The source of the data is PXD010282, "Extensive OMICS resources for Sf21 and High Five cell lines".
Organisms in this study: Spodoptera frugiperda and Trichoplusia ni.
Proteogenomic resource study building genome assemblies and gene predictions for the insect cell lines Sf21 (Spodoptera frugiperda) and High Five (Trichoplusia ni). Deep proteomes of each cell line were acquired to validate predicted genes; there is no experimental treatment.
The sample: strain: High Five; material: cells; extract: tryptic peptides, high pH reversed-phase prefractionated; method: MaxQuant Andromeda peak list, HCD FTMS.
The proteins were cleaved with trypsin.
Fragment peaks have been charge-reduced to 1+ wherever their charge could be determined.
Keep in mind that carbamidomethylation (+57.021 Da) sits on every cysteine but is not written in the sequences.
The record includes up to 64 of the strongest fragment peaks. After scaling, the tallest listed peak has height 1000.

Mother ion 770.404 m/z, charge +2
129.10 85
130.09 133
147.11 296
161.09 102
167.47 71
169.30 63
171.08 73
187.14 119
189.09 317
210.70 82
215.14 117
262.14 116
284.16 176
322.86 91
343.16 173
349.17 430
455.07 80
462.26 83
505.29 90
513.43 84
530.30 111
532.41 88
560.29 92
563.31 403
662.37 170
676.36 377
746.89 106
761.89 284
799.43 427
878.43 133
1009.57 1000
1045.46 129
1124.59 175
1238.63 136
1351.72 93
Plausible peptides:
1. STLNDPIHVTISDK [confident, 99%]
Molecular formula: C66H110N18O24
Monoisotopic mass: 1538.7940 Da
Share of listed intensity explained: 85%
Backbone bonds with an ion: 11 of 13
Organism: Trichoplusia ni
Neutral mass: 1538.793 Da
Stretches of unproven order: S1-T2, P6-I7
Assignments:
129.10 85 [y1-H2O+]
130.09 133 [y1-NH3+]
147.11 296 [y1+]
161.09 102 [a2+]
167.47 71 [unassigned]
169.30 63 [unassigned]
171.08 73 [b2-H2O+]
187.14 119 [TL-CO internal]
189.09 317 [b2+]
210.70 82 [unassigned]
215.14 117 [TL internal]
262.14 116 [y2+]
284.16 176 [b3-H2O+]
322.86 91 [unassigned]
343.16 173 [LND internal]
349.17 430 [y3+]
455.07 80 [unassigned]
462.26 83 [y4+]
505.29 90 [y9++]
513.43 84 [unassigned]
530.30 111 [unassigned]
532.41 88 [unassigned]
560.29 92 [unassigned]
563.31 403 [y5+]
662.37 170 [y6+]
676.36 377 [y12++]
746.89 106 [unassigned]
761.89 284 [precursor-NH3++]
799.43 427 [y7+]
878.43 133 [b8+]
1009.57 1000 [y9+]
1045.46 129 [unassigned]
1124.59 175 [y10+]
1238.63 136 [y11+]
1351.72 93 [y12+]